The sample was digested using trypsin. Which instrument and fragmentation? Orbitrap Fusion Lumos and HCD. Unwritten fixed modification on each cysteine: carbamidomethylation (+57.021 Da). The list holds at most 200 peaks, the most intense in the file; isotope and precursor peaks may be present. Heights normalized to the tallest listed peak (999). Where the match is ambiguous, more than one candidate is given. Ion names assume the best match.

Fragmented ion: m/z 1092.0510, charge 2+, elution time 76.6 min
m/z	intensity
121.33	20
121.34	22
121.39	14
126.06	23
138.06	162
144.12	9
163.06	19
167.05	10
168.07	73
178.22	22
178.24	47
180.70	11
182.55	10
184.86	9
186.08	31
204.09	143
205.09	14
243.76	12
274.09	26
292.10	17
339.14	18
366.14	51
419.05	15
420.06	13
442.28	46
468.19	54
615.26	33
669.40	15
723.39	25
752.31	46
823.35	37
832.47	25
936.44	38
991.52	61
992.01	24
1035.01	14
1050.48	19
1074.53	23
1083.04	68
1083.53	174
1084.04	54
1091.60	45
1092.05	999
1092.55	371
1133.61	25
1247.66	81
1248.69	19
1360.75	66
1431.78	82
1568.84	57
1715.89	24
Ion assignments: parent(2+) 1092.05, parent(2+)+i 1092.55, parent-17(2+) 1083.53, y13 1431.78, y11 1247.66, parent-18(2+) 1083.04, y12 1360.75, y17(2+) 991.52, y14 1568.84, parent-17(2+)+i 1084.04, b4 468.19, b6 752.31, y4 442.28, b8 936.44, b7 823.35, b5 615.26, y7 832.47, y10 1133.61, y15 1715.89, b9 1050.48, b3 339.14, y6 669.40, y18(2+) 1035.01
Matches:
1) NSHEFHAINGMIYNLPGLR | 99%
Modified residues: none
Chemical formula: C97H147N29O27S
Calculated mass: 2182.0742 Da
Explained intensity: 73%
Bond coverage: 12 of 18
Order not fixed by the main ion series: G10-I12, N14-L15, P16-R19